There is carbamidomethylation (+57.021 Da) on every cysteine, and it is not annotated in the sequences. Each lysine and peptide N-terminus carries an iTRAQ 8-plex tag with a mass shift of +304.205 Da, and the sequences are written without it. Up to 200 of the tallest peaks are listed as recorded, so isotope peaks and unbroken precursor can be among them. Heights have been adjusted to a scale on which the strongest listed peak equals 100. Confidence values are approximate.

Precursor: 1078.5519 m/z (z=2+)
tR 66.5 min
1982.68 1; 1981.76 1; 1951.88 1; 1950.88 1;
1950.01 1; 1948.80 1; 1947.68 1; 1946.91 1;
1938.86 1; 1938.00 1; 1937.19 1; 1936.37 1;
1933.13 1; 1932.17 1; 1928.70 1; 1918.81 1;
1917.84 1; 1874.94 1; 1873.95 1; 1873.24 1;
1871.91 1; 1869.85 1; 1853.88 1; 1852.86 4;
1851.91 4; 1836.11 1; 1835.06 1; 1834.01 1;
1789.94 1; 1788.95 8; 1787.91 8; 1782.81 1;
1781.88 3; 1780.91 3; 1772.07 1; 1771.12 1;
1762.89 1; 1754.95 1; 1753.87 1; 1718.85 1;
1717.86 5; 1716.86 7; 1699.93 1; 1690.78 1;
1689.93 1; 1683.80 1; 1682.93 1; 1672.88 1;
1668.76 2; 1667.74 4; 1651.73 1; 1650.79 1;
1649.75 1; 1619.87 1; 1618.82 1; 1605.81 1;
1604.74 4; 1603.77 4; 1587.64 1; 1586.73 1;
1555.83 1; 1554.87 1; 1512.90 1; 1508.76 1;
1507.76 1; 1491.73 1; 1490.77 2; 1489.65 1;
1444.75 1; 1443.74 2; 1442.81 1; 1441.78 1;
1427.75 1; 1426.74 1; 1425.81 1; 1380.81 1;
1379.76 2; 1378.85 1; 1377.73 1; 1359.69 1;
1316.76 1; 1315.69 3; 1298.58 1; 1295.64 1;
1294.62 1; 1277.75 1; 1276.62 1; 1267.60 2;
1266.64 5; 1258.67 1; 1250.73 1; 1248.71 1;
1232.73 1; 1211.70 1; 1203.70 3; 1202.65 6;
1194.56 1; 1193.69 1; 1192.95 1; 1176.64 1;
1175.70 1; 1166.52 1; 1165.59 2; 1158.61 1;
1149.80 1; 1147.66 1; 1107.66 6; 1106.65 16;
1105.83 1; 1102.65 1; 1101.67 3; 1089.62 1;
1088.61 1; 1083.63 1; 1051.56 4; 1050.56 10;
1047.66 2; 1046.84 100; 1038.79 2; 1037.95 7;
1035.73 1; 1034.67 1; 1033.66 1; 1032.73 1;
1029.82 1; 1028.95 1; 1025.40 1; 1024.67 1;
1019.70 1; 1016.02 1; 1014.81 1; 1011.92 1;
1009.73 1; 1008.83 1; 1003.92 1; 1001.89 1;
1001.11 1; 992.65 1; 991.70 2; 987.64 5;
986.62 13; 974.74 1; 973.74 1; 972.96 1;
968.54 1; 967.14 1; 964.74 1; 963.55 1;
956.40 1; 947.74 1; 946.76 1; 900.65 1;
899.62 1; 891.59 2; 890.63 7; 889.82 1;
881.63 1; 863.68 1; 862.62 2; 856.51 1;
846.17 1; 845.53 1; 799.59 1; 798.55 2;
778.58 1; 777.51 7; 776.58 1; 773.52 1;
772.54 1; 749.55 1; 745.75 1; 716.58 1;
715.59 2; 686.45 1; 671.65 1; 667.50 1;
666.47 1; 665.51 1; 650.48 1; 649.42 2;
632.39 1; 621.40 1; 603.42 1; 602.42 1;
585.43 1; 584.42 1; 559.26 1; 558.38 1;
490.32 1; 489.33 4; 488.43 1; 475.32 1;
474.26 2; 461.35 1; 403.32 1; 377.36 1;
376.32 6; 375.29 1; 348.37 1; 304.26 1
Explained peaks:
376.32 → b1
377.36 → b1 isotope
489.33 → b2
490.32 → b2 isotope
649.42 → b3
650.48 → b3 isotope
715.59 → y6
716.58 → y6 isotope
777.51 → b4
778.58 → b4 isotope
890.63 → b5
891.59 → b5 isotope
1050.56 → y9
1051.56 → y9 isotope
1106.65 → b7
1107.66 → b7 isotope
1266.64 → y11
1267.60 → y11 isotope
1667.74 → y14
1668.76 → y14 isotope
1780.91 → y15
1781.88 → y15 isotope
Likeliest peptide: ALCQITDSTM[Oxidation]LQAVER
Probability correct: 0.99
Mods: oxidation on M10 | Elemental formula: C82[13C]7H154N25[15N]O31S2 | Precursor mass error: -1.3 ppm | Bond coverage: 7 of 15 | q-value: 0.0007

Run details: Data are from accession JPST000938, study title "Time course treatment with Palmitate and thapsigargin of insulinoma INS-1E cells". Source organism: Rattus rattus. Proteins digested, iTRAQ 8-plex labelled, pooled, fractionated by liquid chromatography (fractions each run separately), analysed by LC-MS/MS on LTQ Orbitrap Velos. Sample conditions: material: INS-1E insulinoma cells; strain: INS-1E. Protease: trypsin. The instrument in this experiment was LTQ Orbitrap Velos; ions were fragmented by CID. Fragments were measured at unit resolution, so match them within 0.5 m/z.